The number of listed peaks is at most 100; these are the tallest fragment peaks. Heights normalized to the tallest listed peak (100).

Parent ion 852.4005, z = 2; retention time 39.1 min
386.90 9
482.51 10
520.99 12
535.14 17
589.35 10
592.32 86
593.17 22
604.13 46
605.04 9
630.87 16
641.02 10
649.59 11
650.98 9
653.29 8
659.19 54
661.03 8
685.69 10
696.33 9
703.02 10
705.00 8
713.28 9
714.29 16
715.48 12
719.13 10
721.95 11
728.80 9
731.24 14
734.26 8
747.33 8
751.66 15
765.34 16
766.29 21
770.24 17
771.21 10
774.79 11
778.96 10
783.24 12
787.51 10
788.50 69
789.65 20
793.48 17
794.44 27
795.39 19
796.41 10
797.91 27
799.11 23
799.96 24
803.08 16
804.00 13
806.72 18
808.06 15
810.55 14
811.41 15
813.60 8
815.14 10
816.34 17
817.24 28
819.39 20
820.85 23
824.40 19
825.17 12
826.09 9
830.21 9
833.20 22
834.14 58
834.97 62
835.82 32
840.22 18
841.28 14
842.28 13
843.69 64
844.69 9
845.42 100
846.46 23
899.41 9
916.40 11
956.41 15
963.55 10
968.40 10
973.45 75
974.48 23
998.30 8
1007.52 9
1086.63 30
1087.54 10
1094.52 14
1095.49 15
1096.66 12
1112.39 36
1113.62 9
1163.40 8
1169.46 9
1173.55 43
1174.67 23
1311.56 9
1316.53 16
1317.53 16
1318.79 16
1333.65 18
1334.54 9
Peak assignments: 592.32 is y5; 845.42 is y8; 973.45 is y9; 1086.63 is y10; 1173.55 is y11; 1333.65 is y12; 731.24 is b8; 916.40 is b10; 1112.39 is b12; 1169.46 is b13; 956.41 is y9-NH3; 713.28 is b8-H2O; 714.29 is b8-NH3; 1094.52 is b12-H2O; 1095.49 is b12-NH3; 1311.56 is b14-H2O; 788.50 is y7 or y15++; 843.69 is parent-H2O++; 593.17 is y5 isotope; 846.46 is y8 isotope; 974.48 is y9 isotope; 1087.54 is y10 isotope; 1096.66 is b12-NH3 isotope; 1174.67 is y11 isotope; 1334.54 is y12 isotope
Ranked matches:
- AGAGNC[Carbamidomethyl]SLQGPVGC[Carbamidomethyl]SIR: near certain
Modifications: carbamidomethylation on C6 and carbamidomethylation on C14 | Calculated mass: 1702.7879 Da | Intensity explained: 39% | Cleavages seen: 8 of 16

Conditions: The digesting enzyme was trypsin. Fragmentation type: CID. The fragment scans are low resolution (about ±0.5 m/z).